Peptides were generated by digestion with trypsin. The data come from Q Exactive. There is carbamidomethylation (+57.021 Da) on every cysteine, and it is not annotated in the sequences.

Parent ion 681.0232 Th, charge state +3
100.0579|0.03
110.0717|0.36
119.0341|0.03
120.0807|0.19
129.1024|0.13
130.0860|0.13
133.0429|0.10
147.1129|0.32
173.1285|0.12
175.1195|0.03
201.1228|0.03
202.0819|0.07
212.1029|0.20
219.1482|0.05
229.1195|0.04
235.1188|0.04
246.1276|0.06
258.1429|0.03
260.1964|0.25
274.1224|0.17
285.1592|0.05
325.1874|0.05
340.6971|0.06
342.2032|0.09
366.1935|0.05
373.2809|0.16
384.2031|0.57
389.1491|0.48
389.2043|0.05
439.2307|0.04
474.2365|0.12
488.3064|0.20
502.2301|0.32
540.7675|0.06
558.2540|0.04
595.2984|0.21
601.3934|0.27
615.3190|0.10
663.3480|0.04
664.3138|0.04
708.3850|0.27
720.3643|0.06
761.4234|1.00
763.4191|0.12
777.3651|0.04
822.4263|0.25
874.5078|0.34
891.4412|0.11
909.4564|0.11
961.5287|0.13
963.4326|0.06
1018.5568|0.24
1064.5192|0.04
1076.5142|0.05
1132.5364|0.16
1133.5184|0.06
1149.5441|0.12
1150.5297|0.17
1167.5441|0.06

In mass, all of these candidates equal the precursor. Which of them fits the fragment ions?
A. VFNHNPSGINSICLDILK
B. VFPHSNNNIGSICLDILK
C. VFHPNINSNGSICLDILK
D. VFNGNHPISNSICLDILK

VFHPNINSNGSICLDILK, candidate C. Count the b and y ions that match: 12 for A, 13 for B, 17 for C and 12 for D.

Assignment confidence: 0.99
Ion assignments:
147.1129: y1
260.1964: y2
373.2809: y3
488.3064: y4
601.3934: y5
761.4234: y6
874.5078: y7
961.5287: y8
1018.5568: y9
384.2031: b3
595.2984: b5
708.3850: b6
822.4263: b7
909.4564: b8
540.7675: b10(2+)
1167.5441: b11
891.4412: b16(2+)
129.1024: y1-H2O
130.0860: y1-NH3
366.1935: b3-H2O
1149.5441: b11-H2O
1150.5297: b11-NH3
219.1482: a2
173.1285: int. SI-CO
201.1228: int. SI
202.0819: int. NS
212.1029: int. PN
229.1195: int. LD
235.1188: int. HP
246.1276: int. IC-CO
258.1429: int. GSI
274.1224: int. IC
325.1874: int. PNI
342.2032: int. LDI
389.1491: int. CLD
439.2307: int. PNIN
474.2365: int. SICL
502.2301: int. ICLD
110.0717: imm H
120.0807: imm F
133.0429: imm C(cam)